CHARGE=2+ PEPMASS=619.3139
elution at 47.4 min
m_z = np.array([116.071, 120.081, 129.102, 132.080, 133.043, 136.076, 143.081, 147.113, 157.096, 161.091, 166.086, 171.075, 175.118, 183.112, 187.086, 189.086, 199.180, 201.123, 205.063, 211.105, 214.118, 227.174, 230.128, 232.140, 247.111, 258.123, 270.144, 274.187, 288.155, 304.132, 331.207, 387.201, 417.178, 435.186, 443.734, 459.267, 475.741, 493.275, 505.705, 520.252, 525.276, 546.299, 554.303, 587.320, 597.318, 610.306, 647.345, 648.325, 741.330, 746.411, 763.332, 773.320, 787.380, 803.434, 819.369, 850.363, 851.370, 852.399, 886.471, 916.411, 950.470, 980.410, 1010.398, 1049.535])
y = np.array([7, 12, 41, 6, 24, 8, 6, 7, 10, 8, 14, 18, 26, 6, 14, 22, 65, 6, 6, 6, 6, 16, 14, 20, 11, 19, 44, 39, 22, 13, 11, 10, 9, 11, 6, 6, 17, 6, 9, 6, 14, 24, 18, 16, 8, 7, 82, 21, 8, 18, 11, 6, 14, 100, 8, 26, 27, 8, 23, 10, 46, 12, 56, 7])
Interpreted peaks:
803.434,y8
647.345,y6
950.470,y9
270.144,b3-18
129.102,int. GV-28
175.118,y1
546.299,y5
886.471,y9-64
189.086,b2
288.155,b3
232.140,y2
171.075,b2-18
746.411,y7
475.741,y9(2+)
525.276,y10(2+)
304.132,int. VM[Oxidation]G
331.207,y3
247.111,int. VM[Oxidation]
435.186,b4
157.096,int. GV
417.178,b4-18
161.091,a2
1049.535,y10
610.306,parent-18(2+)
493.275,y10-64(2+)
201.123,int. TV
459.267,y4
205.063,int. M[Oxidation]G
183.112,int. TV-18
Peptide call: STVM[Oxidation]GVTSQVGR, very high
Chemical formula: C49H88N16O19S; Error: +0.0 ppm; Explained intensity: 54%; Backbone bonds with an ion: 10 of 11; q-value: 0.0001

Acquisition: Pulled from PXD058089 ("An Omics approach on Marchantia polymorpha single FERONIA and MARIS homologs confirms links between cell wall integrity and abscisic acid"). Material from Marchantia polymorpha was analysed. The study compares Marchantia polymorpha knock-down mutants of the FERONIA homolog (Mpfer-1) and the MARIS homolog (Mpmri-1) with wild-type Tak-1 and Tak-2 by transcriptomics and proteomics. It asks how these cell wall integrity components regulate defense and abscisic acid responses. Experimental condition: run type: fraction series; material: thallus with rhizoids; pooled conditions: Tak-1, Tak-2, Mpfer-1, Mpmri-1; extract: strong cation exchange fractionation; fraction: SCX fraction 6. Peptides were produced with trypsin as the protease. Peptides were fragmented with HCD and the spectra were recorded on Q Exactive Plus.